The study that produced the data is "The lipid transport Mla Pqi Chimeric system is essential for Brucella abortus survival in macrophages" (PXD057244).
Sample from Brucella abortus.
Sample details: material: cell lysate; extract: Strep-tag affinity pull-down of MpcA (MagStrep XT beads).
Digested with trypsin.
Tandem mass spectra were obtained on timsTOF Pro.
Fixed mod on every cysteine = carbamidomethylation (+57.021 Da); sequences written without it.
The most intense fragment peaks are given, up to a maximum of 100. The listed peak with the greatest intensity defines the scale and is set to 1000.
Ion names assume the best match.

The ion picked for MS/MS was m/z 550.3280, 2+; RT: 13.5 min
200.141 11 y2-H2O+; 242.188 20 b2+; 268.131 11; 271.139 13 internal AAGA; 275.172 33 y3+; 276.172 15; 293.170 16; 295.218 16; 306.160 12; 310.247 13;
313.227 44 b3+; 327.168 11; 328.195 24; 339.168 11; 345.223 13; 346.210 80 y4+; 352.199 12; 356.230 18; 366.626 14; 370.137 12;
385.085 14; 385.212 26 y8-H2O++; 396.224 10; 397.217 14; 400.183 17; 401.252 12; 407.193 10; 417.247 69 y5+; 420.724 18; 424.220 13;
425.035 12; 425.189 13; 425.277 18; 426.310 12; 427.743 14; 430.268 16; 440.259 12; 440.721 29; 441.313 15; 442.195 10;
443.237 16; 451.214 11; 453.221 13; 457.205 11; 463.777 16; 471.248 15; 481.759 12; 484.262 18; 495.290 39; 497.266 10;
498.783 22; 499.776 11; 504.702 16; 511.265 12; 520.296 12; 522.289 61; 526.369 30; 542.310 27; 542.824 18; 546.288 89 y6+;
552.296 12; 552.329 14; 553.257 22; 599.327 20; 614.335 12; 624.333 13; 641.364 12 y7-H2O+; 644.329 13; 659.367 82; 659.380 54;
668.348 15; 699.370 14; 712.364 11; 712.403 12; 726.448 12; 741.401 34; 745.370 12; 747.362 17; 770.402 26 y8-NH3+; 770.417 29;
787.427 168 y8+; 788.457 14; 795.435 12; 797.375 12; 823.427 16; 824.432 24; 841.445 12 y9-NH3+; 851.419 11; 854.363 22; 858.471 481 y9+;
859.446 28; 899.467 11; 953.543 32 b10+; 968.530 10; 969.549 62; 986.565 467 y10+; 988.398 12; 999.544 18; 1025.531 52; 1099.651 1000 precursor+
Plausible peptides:
1. IKAQLEAAGAK (99%)
Protein: Large ribosomal subunit protein bL12 (rplL, P0A470) | Protein positions: 110-120 | Neutral mass: 1098.641 Da